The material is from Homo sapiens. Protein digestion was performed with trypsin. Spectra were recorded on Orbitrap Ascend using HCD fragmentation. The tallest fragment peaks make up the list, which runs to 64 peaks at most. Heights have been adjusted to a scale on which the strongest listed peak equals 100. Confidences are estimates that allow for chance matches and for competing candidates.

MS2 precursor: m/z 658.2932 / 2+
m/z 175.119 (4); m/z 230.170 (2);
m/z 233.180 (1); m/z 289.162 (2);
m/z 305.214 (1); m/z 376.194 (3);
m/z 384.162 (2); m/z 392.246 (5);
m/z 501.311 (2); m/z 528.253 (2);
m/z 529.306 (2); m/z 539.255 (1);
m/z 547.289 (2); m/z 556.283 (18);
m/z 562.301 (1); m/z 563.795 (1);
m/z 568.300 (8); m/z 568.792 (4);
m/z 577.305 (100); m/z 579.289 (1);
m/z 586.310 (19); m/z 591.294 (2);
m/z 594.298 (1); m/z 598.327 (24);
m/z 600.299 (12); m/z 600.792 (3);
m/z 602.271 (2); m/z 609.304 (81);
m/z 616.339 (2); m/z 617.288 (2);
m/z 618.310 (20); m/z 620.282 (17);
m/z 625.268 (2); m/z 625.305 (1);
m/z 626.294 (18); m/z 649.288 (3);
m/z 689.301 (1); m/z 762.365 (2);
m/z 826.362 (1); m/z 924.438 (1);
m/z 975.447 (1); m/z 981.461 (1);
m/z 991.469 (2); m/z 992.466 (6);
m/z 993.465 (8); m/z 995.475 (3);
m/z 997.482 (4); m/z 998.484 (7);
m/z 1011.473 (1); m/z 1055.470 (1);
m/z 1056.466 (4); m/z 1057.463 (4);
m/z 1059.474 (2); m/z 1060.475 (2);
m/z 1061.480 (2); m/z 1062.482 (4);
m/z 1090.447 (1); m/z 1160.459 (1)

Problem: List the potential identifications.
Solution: [+304.2071]-SHS[+79.9663]PM[+15.9949]SNR
How sure: 99%

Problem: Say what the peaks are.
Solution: 175.119 -> y(1) | 289.162 -> y(2) | 305.214 -> tag ion | 376.194 -> y(3) | 392.246 -> b(1) | 501.311 -> a(2) | 529.306 -> b(2) | 556.283 -> y(5)-CH4SO | 598.327 -> b(3)-H3PO4 | 602.271 -> y(5)-H2O | 609.304 -> prec-H3PO4++ | 620.282 -> y(5) | 626.294 -> prec-CH4SO++ | 649.288 -> prec-H2O++ | 689.301 -> y(6)-H3PO4 | 826.362 -> y(7)-H3PO4

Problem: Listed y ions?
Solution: y1, y2, y3 and y5.

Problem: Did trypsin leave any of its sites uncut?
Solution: Missed sites: 0.

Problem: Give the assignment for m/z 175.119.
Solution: The peak at m/z 175.119 belongs to y(1), i.e. the last residue (R), charge 1+.